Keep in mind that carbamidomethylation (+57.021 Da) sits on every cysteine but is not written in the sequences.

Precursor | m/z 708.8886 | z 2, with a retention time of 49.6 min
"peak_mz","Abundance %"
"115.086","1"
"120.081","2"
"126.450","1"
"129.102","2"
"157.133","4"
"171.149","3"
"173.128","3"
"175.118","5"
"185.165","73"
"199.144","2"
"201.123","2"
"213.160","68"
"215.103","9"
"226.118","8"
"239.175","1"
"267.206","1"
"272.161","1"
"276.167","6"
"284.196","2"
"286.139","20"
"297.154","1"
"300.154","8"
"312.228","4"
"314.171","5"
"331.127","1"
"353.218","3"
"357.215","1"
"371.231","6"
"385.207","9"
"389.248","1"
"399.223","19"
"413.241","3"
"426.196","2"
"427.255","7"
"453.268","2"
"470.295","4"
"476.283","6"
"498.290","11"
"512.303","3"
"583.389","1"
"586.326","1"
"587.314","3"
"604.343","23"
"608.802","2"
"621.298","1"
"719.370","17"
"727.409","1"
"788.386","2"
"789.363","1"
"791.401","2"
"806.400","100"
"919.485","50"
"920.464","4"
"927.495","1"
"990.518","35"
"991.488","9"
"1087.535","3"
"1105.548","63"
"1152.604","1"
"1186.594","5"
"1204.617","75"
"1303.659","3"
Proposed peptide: IVVDAISDQSLTR [0.99]
Molecular formula: C60H105N17O22
Monoisotopic mass: 1415.7620 Da
Mass error: +0.5 ppm
Backbone bonds with an ion: 11 of 12
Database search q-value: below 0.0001
From protein: USP domain-containing protein (SMACR_06496, A0A8S8ZJD6)
Measured neutral mass: 1415.763 Da
Peak labels:
m/z 171.149: internal VV-CO
m/z 173.128: internal IS-CO
m/z 175.118: y1+
m/z 185.165: a2+
m/z 199.144: internal VV
m/z 201.123: internal IS
m/z 213.160: b2+
m/z 215.103: internal VD
m/z 272.161: internal AIS
m/z 276.167: y2+
m/z 286.139: internal VDA
m/z 300.154: internal DAI
m/z 312.228: b3+
m/z 314.171: internal VVD
m/z 331.127: internal SDQ
m/z 385.207: internal VVDA
m/z 389.248: y3+
m/z 399.223: internal VDAI
m/z 427.255: b4+
m/z 470.295: a5+
m/z 476.283: y4+
m/z 498.290: b5+
m/z 586.326: y5-H2O+
m/z 587.314: y5-NH3+
m/z 604.343: y5+
m/z 719.370: y6+
m/z 788.386: y7-H2O+
m/z 806.400: y7+
m/z 919.485: y8+
m/z 990.518: y9+
m/z 1087.535: y10-H2O+
m/z 1105.548: y10+
m/z 1204.617: y11+

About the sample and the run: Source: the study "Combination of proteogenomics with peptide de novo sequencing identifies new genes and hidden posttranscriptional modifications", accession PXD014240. This one is from Sordaria macrospora. Cleavage enzyme: trypsin.